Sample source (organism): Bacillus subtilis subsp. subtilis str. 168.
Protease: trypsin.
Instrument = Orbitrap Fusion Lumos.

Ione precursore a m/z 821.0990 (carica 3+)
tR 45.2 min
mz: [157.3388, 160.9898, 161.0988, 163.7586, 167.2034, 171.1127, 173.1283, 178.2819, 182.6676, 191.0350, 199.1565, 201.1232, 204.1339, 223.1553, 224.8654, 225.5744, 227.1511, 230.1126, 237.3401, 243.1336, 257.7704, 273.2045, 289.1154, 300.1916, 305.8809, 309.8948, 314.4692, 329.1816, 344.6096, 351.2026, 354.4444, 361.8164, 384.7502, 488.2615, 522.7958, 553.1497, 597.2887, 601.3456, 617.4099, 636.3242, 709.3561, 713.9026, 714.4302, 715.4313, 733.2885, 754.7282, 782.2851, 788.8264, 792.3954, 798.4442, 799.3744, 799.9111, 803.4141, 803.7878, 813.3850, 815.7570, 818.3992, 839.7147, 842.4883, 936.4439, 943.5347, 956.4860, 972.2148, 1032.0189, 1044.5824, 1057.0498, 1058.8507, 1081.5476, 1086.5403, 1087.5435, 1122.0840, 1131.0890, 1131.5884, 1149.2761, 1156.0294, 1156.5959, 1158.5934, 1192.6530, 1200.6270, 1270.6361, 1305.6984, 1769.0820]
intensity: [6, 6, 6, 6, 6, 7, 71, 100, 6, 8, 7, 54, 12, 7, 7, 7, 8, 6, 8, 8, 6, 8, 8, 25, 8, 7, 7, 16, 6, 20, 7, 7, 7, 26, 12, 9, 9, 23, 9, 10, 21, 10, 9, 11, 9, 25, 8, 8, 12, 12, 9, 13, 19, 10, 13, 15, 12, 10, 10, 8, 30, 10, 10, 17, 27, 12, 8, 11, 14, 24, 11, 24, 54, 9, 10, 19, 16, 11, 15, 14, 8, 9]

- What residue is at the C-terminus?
  That is lysine (K).

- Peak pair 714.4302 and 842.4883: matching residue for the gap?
  The residue mass of glutamine (Q) is 128.0586, which matches the gap of 128.0581.

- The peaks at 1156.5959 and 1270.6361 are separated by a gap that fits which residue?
  Difference 114.0402, in line with asparagine (N) (residue mass 114.0429).

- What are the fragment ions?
  204.1339 y2 +GK; 351.2026 y3 +F; 488.2615 y4 +H; 601.3456 y5 +I; 714.4302 y6 +I; 842.4883 y7 +Q; 943.5347 y8 +T; 1044.5824 y9 +T; 522.7958 y9(2+); 1305.6984 y11 +NF; 1032.0189 y18(2+); 1081.5476 y19(2+) +V; 1131.0890 y20(2+) +V; 201.1232 b2 +TV; 300.1916 b3 +V; 798.4442 b8; 1156.5959 b11 +QTE; 1270.6361 b12 +N; 709.3561 b13(2+) +F; 1122.0840 y20-H2O(2+); 173.1283 a2; 1131.5884 y20(2+) isotope

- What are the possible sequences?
  TVVVGRGEQTENFTTQIIHFGK (99%)

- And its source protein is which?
  Iron-sulfur cluster assembly protein SufD (sufD, O32165), residues 290 to 311.

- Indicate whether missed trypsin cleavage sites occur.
  The peptide has 1, after R6.